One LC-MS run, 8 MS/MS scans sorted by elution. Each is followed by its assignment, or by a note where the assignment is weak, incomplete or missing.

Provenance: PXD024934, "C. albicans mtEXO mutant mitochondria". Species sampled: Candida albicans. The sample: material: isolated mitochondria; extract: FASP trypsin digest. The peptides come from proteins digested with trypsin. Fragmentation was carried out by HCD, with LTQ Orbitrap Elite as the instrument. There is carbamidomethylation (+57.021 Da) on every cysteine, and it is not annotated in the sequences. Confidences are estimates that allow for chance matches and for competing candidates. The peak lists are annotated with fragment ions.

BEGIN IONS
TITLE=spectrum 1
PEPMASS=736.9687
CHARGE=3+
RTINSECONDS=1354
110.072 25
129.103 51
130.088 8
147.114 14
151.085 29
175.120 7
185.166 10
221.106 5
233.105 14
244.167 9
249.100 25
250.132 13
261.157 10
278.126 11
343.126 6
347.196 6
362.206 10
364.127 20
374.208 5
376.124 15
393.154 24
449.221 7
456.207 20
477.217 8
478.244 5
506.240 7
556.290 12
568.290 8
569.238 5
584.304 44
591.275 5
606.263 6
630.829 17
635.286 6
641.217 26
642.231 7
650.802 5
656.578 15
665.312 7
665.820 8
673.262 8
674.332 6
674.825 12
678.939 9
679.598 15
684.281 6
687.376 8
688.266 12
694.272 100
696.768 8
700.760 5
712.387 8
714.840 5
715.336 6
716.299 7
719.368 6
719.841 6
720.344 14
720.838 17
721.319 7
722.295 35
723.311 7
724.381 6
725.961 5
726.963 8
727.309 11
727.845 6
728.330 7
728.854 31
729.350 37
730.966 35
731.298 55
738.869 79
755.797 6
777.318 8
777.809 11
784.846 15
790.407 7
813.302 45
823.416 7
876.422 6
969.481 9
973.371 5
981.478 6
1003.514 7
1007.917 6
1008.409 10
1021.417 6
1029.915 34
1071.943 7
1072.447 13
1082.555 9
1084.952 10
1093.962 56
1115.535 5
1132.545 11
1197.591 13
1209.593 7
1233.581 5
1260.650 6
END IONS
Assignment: unknown

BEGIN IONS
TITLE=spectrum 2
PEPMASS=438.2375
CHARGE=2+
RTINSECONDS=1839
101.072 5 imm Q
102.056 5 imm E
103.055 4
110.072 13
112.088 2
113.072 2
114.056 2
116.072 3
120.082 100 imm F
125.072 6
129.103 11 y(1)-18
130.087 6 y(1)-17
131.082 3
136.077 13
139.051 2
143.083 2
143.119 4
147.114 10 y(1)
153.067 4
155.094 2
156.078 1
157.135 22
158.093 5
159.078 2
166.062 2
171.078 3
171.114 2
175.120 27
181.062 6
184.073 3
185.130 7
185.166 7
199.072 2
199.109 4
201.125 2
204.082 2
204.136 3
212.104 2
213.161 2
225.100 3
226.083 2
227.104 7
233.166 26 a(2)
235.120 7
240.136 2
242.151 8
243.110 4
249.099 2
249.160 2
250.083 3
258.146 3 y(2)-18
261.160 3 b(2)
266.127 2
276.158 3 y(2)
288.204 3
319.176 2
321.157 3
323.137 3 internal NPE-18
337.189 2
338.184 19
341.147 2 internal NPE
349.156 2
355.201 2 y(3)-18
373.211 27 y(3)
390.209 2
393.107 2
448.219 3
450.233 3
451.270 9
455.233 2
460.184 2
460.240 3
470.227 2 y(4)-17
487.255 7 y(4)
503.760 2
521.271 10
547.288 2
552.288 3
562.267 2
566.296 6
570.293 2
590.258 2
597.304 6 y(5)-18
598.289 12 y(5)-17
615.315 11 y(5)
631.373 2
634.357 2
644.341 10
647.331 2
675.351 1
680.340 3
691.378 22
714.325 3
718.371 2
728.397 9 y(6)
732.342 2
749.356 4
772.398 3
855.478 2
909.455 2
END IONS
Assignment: FLQNPEK 0.98
Molecular formula: C40H62N10O12 | Share of listed intensity explained: 42% | Order not shown by the fragments: none

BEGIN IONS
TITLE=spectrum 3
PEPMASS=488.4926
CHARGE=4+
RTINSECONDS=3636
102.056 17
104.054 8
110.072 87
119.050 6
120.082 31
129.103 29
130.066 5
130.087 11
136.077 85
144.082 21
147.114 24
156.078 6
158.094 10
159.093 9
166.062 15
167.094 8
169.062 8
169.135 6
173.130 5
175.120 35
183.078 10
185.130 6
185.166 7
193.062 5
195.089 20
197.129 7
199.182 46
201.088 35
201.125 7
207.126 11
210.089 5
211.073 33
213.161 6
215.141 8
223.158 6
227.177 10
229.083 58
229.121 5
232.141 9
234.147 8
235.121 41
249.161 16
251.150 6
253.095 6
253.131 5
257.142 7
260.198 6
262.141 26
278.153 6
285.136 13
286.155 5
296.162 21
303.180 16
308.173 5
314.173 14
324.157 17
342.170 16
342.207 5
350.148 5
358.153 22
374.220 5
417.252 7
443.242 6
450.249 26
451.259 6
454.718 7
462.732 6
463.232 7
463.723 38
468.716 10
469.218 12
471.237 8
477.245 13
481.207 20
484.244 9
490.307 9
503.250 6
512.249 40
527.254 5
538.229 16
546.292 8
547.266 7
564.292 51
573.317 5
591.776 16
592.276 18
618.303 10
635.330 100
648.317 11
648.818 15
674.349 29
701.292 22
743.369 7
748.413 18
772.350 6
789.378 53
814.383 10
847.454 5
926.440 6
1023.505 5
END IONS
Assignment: unknown

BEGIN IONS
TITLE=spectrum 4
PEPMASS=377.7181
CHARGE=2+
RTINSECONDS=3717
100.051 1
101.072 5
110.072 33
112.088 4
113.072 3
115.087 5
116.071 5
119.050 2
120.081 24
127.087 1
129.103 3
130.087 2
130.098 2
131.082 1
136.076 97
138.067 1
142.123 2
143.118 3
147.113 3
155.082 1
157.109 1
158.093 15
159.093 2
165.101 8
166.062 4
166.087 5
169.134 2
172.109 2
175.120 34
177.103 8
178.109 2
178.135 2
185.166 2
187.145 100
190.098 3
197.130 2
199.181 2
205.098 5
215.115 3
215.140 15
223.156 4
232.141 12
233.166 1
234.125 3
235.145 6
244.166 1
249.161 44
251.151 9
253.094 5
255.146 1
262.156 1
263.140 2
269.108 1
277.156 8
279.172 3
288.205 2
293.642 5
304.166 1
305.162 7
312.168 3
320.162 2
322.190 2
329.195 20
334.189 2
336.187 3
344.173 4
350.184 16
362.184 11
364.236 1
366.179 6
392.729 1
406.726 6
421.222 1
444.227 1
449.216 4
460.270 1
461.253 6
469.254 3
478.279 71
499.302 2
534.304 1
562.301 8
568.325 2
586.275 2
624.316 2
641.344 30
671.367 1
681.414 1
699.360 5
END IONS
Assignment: no reliable match

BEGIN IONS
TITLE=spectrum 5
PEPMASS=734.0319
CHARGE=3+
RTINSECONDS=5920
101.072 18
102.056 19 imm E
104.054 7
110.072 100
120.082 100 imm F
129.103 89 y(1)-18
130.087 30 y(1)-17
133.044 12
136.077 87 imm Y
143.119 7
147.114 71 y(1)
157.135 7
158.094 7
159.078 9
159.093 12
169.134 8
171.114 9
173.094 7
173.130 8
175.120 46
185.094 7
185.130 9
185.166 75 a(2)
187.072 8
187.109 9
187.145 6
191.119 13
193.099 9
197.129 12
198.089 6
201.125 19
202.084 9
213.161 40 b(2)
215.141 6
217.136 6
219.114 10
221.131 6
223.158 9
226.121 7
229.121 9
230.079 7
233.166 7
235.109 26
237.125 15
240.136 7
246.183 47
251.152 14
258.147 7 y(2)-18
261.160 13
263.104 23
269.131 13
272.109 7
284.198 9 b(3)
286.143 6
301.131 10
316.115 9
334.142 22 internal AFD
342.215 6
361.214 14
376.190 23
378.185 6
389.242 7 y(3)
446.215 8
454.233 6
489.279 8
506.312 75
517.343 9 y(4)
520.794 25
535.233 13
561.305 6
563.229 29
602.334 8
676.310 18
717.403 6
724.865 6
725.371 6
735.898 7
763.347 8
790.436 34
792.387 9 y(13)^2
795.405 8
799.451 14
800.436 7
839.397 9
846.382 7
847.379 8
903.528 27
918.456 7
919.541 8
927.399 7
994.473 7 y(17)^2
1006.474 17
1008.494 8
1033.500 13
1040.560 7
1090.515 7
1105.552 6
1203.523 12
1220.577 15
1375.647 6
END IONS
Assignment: IVAFDASTDDEENYLKLEK 0.75
Probably mixed in: DFYHLSTAAVDVK (2+), giving y(2) 246.183, b(2) 263.104, b(4) 563.229, b(5) 676.310, b(6) 763.347, y(8) 790.436, b(9) 1006.474

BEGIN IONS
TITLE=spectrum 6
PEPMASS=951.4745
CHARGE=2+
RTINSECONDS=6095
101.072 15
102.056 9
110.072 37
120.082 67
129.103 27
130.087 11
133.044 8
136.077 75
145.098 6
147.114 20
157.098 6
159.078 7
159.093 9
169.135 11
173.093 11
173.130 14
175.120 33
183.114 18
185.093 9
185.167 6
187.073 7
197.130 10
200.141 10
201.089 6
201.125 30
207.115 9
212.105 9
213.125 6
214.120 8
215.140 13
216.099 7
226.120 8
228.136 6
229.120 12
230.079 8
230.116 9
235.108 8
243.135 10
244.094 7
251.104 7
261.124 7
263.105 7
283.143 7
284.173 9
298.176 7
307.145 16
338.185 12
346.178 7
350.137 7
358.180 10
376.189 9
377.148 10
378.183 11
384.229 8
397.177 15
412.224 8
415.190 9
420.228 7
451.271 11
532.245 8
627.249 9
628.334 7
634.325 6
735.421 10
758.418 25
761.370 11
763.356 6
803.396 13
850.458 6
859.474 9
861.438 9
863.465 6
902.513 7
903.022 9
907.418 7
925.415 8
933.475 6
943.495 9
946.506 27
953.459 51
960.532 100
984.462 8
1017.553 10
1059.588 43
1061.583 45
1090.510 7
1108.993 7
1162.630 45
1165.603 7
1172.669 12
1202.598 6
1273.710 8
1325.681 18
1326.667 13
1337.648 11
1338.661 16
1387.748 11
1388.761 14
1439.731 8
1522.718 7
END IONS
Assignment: unknown

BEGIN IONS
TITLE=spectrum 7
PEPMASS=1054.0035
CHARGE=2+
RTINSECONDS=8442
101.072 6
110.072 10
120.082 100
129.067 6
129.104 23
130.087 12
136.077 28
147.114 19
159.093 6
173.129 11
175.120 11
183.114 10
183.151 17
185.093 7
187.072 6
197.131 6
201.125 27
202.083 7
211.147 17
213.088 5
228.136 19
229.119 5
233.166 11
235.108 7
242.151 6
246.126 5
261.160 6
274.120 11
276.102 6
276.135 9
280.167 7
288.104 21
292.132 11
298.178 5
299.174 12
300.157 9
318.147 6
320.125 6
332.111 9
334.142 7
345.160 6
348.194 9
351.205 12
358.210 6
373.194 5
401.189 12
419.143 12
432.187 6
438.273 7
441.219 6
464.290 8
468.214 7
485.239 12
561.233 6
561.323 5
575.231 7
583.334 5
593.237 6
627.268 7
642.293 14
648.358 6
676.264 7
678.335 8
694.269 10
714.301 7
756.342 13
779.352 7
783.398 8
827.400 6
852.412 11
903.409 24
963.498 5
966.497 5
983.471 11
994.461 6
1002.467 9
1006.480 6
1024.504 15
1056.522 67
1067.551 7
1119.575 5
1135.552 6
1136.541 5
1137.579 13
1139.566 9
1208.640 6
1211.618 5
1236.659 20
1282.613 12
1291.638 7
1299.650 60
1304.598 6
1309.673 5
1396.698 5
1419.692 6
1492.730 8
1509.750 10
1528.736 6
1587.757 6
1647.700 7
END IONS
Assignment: no confident match

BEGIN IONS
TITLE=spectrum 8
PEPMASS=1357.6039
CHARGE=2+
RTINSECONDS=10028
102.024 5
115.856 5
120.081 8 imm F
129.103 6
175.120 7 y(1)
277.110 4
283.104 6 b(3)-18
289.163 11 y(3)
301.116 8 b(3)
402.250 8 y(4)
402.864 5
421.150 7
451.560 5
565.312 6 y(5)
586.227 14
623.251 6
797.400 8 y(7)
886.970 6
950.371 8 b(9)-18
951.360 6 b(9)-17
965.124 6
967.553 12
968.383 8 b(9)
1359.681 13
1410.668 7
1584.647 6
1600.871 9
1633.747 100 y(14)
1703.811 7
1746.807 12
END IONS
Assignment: EGNSSFCSVIPQTYSEMMTYIGGR 0.90
Molecular formula: C115H176N30O40S3 | Share of listed intensity explained: 58% | Order not shown by the fragments: E1-N3, S4-V9, P11-M17, M18-T19